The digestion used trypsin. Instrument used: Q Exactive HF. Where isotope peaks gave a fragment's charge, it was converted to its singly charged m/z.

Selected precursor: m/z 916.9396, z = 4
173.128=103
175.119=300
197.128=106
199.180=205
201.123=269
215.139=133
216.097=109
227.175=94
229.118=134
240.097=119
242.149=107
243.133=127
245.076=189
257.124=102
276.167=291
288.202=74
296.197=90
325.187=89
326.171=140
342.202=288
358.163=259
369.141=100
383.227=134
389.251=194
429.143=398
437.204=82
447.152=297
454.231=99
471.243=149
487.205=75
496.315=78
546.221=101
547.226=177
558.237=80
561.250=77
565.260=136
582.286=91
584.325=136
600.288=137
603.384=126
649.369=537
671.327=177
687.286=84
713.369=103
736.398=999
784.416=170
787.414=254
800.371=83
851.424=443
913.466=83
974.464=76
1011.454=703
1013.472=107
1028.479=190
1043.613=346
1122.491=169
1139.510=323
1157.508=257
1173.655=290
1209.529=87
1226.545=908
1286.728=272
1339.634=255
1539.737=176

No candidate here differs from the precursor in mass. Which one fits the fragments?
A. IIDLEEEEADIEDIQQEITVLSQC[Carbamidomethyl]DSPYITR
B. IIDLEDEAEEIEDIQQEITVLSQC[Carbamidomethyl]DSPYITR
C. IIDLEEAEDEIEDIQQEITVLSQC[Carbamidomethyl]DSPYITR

The peptide is IIDLEEAEDEIEDIQQEITVLSQC[Carbamidomethyl]DSPYITR (C).

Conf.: very high
Labelled peaks: y1 +R (175.119) | y2 +T (276.167) | y3 +I (389.251) | y5 +PY (649.369) | y5++ (325.187) | y6 +S (736.398) | y7 +D (851.424) | y8 +C[Carbamidomethyl] (1011.454) | y9 +Q (1139.510) | y10 +S (1226.545) | y11 +L (1339.634) | y13 +TV (1539.737) | b2 +II (227.175) | b3 +D (342.202) | b5 +LE (584.325) | b6 +E (713.369) | b7 +A (784.416) | b9 +ED (1028.479) | b10 +E (1157.508) | y9-NH3 (1122.491) | y9-H2O++ (561.250) | y10-NH3 (1209.529) | a2 (199.180) | internal-TV-CO (173.128) | internal-IT-H2O (197.128) | internal-TV (201.123) | internal-IT (215.139) | internal-SQ (216.097) | internal-ID (229.118) | internal-IQ (242.149) | internal-LE (243.133) | internal-ED (245.076) | internal-QQ (257.124) | internal-DLE (358.163) | internal-IDLE (471.243) | internal-DLEE (487.205)